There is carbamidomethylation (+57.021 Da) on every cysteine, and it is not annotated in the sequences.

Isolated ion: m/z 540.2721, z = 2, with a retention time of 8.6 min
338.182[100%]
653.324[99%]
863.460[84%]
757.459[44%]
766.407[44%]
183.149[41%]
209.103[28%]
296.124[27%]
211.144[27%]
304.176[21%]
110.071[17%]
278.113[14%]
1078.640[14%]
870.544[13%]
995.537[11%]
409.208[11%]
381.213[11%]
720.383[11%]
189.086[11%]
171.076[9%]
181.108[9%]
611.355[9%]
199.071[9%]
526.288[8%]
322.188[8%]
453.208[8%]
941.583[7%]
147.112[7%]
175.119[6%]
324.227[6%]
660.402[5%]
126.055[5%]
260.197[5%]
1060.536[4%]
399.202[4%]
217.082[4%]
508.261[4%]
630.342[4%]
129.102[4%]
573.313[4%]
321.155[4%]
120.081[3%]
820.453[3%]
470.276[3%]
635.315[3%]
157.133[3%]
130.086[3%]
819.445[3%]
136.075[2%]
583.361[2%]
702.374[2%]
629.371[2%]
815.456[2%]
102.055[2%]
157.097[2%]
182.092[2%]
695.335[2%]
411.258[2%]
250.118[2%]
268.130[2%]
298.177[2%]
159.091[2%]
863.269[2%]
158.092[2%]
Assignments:
175.119 → y1
338.182 → y2
453.208 → y3
653.324 → y5
766.407 → y6
863.460 → y7
217.082 → b2
158.092 → y1-NH3
321.155 → y2-NH3
635.315 → y5-H2O
199.071 → b2-H2O
296.124 → b3-H2O
409.208 → b4-H2O
102.055 → a1
189.086 → a2
183.149 → internal PL-CO
211.144 → internal PL
298.177 → internal SPL
324.227 → internal PLL
411.258 → internal SPLL
526.288 → internal PLLSD
136.075 → Imm-Y
First choice: ESPLLSDYR
Match confidence: 99%
Modifications: none
Theoretical neutral mass: 1078.5295 Da
Precursor error: +0.1 ppm
Matched intensity: 62%
Cleavages seen: 6 of 8
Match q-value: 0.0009
Stretches of unproven order: E1-S2, L5-S6

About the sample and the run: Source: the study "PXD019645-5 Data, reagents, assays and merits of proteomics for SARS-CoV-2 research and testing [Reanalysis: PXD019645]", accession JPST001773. The sample was digested using trypsin. Analysis was carried out on Orbitrap Fusion Lumos.